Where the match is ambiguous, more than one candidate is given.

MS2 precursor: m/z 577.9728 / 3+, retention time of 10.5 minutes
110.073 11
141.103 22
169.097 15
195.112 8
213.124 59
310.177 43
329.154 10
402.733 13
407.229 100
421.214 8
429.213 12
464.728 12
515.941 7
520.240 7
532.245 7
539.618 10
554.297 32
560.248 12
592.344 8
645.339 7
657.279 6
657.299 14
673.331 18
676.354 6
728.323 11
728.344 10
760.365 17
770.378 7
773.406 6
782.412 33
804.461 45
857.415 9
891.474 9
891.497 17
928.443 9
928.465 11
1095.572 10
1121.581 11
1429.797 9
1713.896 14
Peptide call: APSTYAHLSPAKTPPPP
Certainty: high, 98%
Elemental formula: C80H122N20O23
Precursor error: -1.5 ppm
Organism: Homo sapiens
Residues whose order the peaks leave open: S3-Y5, A6-H7, P10-T13
Ions assigned: 110.073 [imm. H]; 141.103 [a2]; 169.097 [b2]; 195.112 [y2-18]; 213.124 [y2]; 310.177 [y3]; 402.733 [y8^2+]; 407.229 [y4]; 421.214 [b8^2+]; 464.728 [b9^2+]; 520.240 [b5]; 554.297 [y16^3+]; 592.344 [int. PAKTPP]; 657.299 [int. PSTYAH]; 728.344 [b7]; 773.406 [y15-18^2+]; 782.412 [y15^2+]; 804.461 [y8]; 891.497 [y9]; 928.443 [b9]

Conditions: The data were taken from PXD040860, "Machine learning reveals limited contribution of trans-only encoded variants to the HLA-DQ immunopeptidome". Taxon: Homo sapiens. Sample details: run type: fraction series; strain: IHW09004; material: HLA-homozygous B lymphoblastoid cells; medium: RPMI with 15% fetal bovine serum and sodium pyruvate; extract: HLA-DQ-bound peptides (SPVL3 antibody affinity eluate); fraction: RP-HPLC fraction 18. Was there a digestion step? No, the peptides were measured without protease treatment. The measurements were made on TripleTOF 5600.